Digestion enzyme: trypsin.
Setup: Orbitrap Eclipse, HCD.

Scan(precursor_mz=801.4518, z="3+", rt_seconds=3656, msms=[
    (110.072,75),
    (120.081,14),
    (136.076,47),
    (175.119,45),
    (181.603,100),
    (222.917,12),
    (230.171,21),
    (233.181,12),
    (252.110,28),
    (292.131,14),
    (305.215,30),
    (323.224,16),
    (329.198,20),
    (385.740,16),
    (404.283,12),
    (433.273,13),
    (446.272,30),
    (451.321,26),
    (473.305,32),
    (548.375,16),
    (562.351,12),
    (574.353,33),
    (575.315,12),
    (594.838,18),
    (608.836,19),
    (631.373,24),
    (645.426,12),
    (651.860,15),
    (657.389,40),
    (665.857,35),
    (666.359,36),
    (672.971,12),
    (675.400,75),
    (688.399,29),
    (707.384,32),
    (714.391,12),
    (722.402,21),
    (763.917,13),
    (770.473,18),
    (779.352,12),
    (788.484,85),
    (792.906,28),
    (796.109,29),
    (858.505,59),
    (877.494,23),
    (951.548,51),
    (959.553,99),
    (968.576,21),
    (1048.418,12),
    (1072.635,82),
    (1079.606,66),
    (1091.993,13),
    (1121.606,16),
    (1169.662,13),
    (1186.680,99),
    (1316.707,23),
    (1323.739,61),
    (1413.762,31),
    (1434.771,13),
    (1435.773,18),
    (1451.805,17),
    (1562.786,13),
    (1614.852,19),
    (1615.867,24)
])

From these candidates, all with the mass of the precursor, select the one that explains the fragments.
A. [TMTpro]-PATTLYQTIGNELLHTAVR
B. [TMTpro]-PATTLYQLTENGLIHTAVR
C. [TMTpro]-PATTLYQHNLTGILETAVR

C: [TMTpro]-PATTLYQHNLTGILETAVR. b and y ions matched to peaks: 11 for A, 11 for B and 20 for C.

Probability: 0.99
Fragment assignments: y9 at 959.553, y11 at 1186.680, b5 at 788.484, y10 at 1072.635, H immonium at 110.072, b4 at 675.400, b7 at 1079.606, y12 at 1323.739, y8 at 858.505, b6 at 951.548, Y immonium at 136.076, y1 at 175.119, b4-18 at 657.389, b9^2 M+1 at 666.359, b9^2 at 665.857, b3 at 574.353, b2 at 473.305, whole tag at 305.215, y4 at 446.272, y6 at 688.399, HN internal at 252.110, y14 M+1 at 1615.867, b10^2 at 722.402, y14 at 1614.852, b8^2 at 608.836, b5-18 at 770.473, y13-17 M+1 at 1435.773, y13 at 1451.805, YQ internal at 292.131, y11-17 at 1169.662, y13-17 at 1434.771, b11-18^2 at 763.917, y5 at 575.315